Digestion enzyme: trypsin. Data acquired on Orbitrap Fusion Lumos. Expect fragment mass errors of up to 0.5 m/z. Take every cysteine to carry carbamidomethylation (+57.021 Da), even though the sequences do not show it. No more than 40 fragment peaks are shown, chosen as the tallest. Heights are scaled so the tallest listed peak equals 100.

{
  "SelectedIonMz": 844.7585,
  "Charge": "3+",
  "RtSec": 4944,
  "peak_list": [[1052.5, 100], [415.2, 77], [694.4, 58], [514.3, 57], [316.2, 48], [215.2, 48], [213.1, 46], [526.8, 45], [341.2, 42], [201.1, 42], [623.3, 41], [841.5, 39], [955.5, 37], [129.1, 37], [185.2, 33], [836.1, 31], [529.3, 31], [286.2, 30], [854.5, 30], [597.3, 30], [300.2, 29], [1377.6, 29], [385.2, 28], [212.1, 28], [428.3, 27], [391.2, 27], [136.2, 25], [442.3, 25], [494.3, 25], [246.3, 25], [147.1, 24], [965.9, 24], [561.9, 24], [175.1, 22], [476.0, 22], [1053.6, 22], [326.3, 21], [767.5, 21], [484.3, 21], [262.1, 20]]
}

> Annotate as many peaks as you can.
175.1 y1, 215.2 b2, 246.3 y2, 286.2 b3, 415.2 b4, 494.3 y4, 514.3 b5, 526.8 y9 2+, 623.3 y5, 694.4 y6, 841.5 y7, 955.5 y8, 1052.5 y9, 1053.6 y9 13C, 1377.6 y12

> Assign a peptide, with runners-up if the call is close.
VDAEVISPDKTPDLPNFAETFAR (prob. 0.99)

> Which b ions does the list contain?
b2, b3, b4 and b5.

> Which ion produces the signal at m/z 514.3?
m/z 514.3 = b5; the first 5 residues (VDAEV), charge 1+.